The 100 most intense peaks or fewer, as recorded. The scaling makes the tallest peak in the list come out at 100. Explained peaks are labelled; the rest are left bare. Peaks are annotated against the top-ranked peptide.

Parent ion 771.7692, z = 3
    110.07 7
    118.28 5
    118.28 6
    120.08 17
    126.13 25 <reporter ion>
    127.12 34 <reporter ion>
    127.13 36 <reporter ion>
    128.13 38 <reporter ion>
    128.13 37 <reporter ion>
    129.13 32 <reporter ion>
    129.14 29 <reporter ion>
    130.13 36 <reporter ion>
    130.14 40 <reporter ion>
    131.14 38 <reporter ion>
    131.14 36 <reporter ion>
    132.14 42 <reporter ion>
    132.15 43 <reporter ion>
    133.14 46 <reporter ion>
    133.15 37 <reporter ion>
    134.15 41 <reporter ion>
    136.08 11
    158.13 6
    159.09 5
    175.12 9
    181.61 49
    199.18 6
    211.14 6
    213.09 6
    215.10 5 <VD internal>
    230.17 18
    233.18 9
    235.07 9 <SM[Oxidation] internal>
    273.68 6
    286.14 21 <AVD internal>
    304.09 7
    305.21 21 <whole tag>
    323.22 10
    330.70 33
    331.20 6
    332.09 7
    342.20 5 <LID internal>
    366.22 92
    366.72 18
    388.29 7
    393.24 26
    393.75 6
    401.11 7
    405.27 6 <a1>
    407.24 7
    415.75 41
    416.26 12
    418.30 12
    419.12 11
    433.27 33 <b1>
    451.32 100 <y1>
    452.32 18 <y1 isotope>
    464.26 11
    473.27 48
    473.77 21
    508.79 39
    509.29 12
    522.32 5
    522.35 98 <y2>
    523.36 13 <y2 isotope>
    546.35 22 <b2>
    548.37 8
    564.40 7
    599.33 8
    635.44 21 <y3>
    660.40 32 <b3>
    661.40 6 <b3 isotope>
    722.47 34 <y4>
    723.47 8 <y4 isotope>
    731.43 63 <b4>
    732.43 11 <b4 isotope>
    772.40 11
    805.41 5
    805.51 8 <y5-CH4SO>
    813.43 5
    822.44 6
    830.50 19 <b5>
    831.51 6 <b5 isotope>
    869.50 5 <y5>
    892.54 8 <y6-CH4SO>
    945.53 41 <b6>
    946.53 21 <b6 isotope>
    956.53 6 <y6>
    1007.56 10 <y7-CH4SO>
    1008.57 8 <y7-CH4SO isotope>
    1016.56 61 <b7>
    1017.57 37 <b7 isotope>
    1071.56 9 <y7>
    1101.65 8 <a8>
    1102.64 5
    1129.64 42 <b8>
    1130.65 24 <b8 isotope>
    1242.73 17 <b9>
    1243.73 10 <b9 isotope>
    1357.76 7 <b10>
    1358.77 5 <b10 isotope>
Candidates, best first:
1. [TMTpro]-QLNAVDALIDSM[Oxidation]SLAK[TMTpro] (99%)
Elemental formula: C88[13C]14H175N21[15N]4O32S
Monoisotopic mass: 2312.2907 Da
Bond coverage: 15 of 15
Protein: X-ray repair cross-complementing protein 5 (XRCC5, P13010)
Position in protein: 450-465
Precursor neutral mass: 2312.286 Da
Cleavage: one end was not made by the enzyme

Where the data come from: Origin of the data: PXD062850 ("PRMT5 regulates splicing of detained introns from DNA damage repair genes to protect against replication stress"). Organism: Homo sapiens. Recorded for this sample: material: Merkel cell carcinoma cells. Protein digestion was performed with trypsin. Fragmentation: HCD; instrument: Orbitrap Eclipse.